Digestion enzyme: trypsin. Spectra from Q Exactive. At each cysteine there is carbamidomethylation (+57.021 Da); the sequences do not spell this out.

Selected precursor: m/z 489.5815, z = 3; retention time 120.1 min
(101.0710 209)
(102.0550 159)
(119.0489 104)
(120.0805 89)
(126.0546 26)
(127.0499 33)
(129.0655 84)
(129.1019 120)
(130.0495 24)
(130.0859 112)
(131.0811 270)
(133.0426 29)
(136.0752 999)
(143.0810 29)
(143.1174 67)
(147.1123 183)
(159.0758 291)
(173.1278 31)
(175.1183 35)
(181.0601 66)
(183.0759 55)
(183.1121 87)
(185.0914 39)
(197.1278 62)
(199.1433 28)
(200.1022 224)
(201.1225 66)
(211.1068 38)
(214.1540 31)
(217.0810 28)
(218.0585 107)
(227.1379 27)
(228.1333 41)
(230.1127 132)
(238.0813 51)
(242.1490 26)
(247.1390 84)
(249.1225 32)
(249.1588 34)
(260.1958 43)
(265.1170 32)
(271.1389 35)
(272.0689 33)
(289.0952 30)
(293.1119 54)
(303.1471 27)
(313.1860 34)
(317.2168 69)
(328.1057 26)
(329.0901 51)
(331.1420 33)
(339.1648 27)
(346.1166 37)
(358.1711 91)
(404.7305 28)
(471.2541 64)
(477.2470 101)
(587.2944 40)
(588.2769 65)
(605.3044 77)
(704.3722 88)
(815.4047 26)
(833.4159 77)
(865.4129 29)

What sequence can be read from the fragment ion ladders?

For the precursor at m/z 489.5815 in charge state 3+, the neutral mass is 1465.723 Da.

Start at 19.018 (water plus a proton) and follow the y series from the C-terminus:
y1 147.1123: +128.0945 = K
y2 260.1958: +113.0835 = L/I
y3 317.2168: +57.0210 = G
y4 477.2470: +160.0302 = C(+57.02)
y5 605.3044: +128.0574 = Q
y6 704.3722: +99.0678 = V
y7 833.4159: +129.0437 = E
From: last y ion; to: whole peptide (MH+); difference: 633.31 = an unresolved gap

b ions: N-terminus first, starting mass one proton (1.007):
b2 159.0758: +158.0685 = a mass that would fit A + S, or G + T
b3 230.1127: +71.0369 = A
b4 358.1711: +128.0584 = Q
b5 471.2541: +113.0830 = L/I

b 471.2541 plus y 833.4159 differs from the neutral mass plus two protons by 163.07 = Y

Combined: {158.0685}AQLYEVQCGLK. These steps give only the mass of each gap. L stands for leucine or isoleucine, which have the same mass.

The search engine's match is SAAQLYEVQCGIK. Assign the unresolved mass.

158.0685 Da is SA, whose residues add up to 158.069.
Its calculated mass is 1465.724 Da, and the precursor gives 1465.723.

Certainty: 99%
Interpreted peaks: 101.0710: imm. Q, 102.0550: imm. E, 129.1019: y1-H2O+, 130.0859: y1-NH3+, 131.0811: a2+, 133.0426: imm. C(cam), 136.0752: imm. Y, 143.0810: AA internal, 147.1123: y1+, 159.0758: b2+, 200.1022: AQ internal, 214.1540: QL-CO internal, 218.0585: CG internal, 228.1333: VQ internal, 230.1127: b3+, 242.1490: QL internal, 260.1958: y2+, 265.1170: YE-CO internal, 271.1389: AAQ internal, 289.0952: QC internal, 293.1119: YE internal, 313.1860: AQL internal, 317.2168: y3+, 331.1420: CGI internal, 346.1166: QCG internal, 358.1711: b4+, 471.2541: b5+, 477.2470: y4+, 588.2769: y5-NH3+, 605.3044: y5+, 704.3722: y6+, 815.4047: y7-H2O+, 833.4159: y7+